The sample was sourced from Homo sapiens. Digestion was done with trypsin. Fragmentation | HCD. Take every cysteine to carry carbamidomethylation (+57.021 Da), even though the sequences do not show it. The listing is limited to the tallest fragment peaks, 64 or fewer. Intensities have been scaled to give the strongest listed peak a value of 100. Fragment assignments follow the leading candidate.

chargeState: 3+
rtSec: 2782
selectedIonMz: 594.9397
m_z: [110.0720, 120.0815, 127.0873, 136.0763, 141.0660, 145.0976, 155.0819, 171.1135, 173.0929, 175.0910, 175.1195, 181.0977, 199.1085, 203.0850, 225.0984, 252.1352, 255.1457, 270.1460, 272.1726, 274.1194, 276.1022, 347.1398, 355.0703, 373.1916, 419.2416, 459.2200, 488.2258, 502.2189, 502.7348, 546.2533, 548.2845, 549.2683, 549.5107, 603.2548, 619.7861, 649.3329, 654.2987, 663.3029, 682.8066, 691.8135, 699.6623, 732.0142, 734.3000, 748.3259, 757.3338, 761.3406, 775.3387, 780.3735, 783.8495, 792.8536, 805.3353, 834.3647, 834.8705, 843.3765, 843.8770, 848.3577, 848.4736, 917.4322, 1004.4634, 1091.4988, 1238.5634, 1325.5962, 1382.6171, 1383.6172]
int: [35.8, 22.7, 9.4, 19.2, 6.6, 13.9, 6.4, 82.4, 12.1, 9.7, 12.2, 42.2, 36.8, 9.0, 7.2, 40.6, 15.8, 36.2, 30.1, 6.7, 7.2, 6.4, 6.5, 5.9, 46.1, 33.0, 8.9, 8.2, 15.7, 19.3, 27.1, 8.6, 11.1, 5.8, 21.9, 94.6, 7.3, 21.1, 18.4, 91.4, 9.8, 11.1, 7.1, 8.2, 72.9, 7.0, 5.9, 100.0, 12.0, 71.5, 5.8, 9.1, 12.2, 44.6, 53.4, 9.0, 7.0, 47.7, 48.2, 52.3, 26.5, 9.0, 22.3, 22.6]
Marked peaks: imm. H 110.07; imm. F 120.08; int(TA-CO) 145.10; int(TA-H2O) 155.08; a2 171.11; int(TA) 173.09; int(AM-CO) 175.09; y1 175.12; b2-H2O 181.10; b2 199.11; int(AM) 203.09; int(SH) 225.10; b3-H2O 252.14; y2-NH3 255.15; b3 270.15; y2 272.17; int(MGS) 276.10; int(AMGS) 347.14; y3 419.24; y7²⁺ 459.22; b10²⁺ 502.22; y8²⁺ 502.73; y9²⁺ 546.25; y4 548.28; y10²⁺ 619.79; y5 649.33; y11-H2O²⁺ 654.30; y11²⁺ 663.30; y12-H2O²⁺ 682.81; y12²⁺ 691.81; y13-H2O²⁺ 748.33; y13²⁺ 757.33; y6 780.37; y14-H2O²⁺ 783.85; y14²⁺ 792.85; y15-H2O²⁺ 834.36; y15-NH3²⁺ 834.87; y15²⁺ 843.38; y15²⁺ 13C 843.88; b9-H2O 848.36; y7 917.43; y8 1004.46; y9 1091.50; y10 1238.56; y11 1325.60; y12 1382.62; y12 13C 1383.62
Likeliest peptide: PTAMGSFSSHMTEFPR
Reliability: 0.99
Calculated mass: 1781.7865 Da | Backbone bonds with an ion: 15 of 15 | From protein: Basic helix-loop-helix ARNT-like protein 2 (BMAL2, Q8WYA1) | Species: Homo sapiens | Measured neutral mass: 1781.797 Da